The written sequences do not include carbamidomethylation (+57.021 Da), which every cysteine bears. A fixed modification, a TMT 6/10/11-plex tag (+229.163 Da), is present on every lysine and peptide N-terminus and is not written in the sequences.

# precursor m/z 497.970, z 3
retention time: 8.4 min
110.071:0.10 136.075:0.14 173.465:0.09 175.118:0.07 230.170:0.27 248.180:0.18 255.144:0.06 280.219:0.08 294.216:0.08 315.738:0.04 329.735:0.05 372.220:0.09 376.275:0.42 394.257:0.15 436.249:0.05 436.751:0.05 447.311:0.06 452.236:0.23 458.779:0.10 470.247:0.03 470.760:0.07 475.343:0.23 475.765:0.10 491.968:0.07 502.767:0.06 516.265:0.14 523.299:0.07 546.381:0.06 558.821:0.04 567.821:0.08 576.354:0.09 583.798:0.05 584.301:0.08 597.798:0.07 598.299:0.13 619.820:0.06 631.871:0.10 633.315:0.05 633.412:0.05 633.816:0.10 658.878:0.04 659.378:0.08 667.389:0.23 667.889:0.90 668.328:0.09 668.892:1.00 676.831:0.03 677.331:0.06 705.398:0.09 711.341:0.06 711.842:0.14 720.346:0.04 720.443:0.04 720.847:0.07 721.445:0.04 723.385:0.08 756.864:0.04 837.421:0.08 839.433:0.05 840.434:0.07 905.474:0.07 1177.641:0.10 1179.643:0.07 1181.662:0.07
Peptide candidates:
1. KEAEEAK: 40%
2. KAEEEAK: 20%
3. none of these: 40%
Another sequence also explains some of the peaks.
Ions assigned for the first candidate: tag ion = 230.170, b1(2+) = 294.216, y1 = 376.275, b3(2+) = 394.257, y2 = 447.311, b4(2+) = 458.779, parent-H2O(3+) = 491.968, b5(2+) = 523.299, b6(2+) = 558.821, y3 = 576.354, y4 = 705.398, y6 = 905.474

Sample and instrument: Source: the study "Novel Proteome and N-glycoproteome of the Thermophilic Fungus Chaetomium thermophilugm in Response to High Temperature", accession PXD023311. The sample was sourced from Thermochaetoides thermophila. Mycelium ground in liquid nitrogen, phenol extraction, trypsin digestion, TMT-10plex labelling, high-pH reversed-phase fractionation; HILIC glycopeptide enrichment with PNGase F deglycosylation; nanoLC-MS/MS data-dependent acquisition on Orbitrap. Conditions of this sample: strain: CGMCC 3.17990; material: mycelium; medium: CCM medium; time: 3 days growth; temperature: 30, 50 and 55 °C mixed in one TMT set; fraction: 7. Protein digestion was performed with trypsin. Note that the data were acquired on Q Exactive Plus with HCD fragmentation.